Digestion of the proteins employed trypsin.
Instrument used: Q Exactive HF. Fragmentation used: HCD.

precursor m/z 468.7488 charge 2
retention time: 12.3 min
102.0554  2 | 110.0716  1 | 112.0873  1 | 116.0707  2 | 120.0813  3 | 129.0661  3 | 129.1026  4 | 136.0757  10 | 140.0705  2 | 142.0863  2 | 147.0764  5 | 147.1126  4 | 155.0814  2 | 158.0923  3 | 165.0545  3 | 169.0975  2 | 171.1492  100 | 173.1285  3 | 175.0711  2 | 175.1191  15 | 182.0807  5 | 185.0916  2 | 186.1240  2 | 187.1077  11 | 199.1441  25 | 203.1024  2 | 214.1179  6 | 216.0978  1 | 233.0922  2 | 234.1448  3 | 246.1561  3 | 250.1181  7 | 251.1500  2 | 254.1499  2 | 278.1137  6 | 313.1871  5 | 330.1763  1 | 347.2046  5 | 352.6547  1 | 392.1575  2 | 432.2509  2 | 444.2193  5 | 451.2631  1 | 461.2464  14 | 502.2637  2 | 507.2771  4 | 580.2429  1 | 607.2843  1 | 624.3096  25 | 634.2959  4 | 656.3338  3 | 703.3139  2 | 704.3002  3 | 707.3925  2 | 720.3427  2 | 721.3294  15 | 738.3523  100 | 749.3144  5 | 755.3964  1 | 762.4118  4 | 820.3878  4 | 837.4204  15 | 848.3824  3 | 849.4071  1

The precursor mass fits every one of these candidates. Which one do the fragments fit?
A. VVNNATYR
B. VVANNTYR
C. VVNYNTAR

VVNYNTAR, option C. Matched b and y ions: 6 for A, 4 for B and 9 for C.

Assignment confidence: 0.99
Ions assigned: 175.1191 -> y1 +R | 246.1561 -> y2 +A | 347.2046 -> y3 +T | 461.2464 -> y4 +N | 624.3096 -> y5 +Y | 738.3523 -> y6 +N | 837.4204 -> y7 +V | 199.1441 -> b2 +VV | 313.1871 -> b3 +N | 158.0923 -> y1-NH3 | 330.1763 -> y3-NH3 | 444.2193 -> y4-NH3 | 607.2843 -> y5-NH3 | 720.3427 -> y6-H2O | 721.3294 -> y6-NH3 | 820.3878 -> y7-NH3 | 171.1492 -> a2 | 186.1240 -> int(VN-CO) | 214.1179 -> int(VN) | 216.0978 -> int(NT) | 250.1181 -> int(NY-CO) | 278.1137 -> int(NY) | 392.1575 -> int(NYN) | 112.0873 -> imm(R-NH3) | 136.0757 -> imm(Y)